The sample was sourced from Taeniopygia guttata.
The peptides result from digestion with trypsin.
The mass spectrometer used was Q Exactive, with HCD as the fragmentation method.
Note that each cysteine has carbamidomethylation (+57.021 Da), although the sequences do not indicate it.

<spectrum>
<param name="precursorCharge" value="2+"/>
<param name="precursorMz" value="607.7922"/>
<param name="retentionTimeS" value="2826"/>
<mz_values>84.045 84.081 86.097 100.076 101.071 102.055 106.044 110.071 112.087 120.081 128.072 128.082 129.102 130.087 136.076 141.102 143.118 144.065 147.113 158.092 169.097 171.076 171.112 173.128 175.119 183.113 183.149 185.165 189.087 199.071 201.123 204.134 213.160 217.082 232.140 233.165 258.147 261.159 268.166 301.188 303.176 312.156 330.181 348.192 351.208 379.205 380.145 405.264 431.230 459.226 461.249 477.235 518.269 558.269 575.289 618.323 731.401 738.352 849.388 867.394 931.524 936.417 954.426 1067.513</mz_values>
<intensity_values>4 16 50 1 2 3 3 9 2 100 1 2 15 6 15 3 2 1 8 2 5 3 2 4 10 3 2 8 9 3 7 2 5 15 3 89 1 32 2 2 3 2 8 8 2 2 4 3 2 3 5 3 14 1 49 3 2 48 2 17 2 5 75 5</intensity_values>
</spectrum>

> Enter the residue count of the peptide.
Number of residues: 12.

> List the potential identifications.
1. FLSEYGGGTAGR, secure, 99%

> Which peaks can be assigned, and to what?
84.045 → immonium E-H2O
86.097 → immonium L/I
102.055 → immonium E
112.087 → immonium R-NH3
120.081 → immonium F
136.076 → immonium Y
158.092 → y1-NH3+
173.128 → LS-CO internal
175.119 → y1+
183.113 → LS-H2O internal
189.087 → SE-CO internal
199.071 → SE-H2O internal
201.123 → LS internal
217.082 → SE internal
232.140 → y2+
233.165 → a2+
261.159 → b2+
303.176 → y3+
330.181 → b3-H2O+
348.192 → b3+
380.145 → SEY internal
459.226 → b4-H2O+
461.249 → y5+
477.235 → b4+
518.269 → y6+
575.289 → y7+
738.352 → y8+
849.388 → y9-H2O+
867.394 → y9+
936.417 → y10-H2O+
954.426 → y10+
1067.513 → y11+

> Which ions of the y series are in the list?
y1, y2, y3, y5, y6, y7, y8, y9, y10 and y11.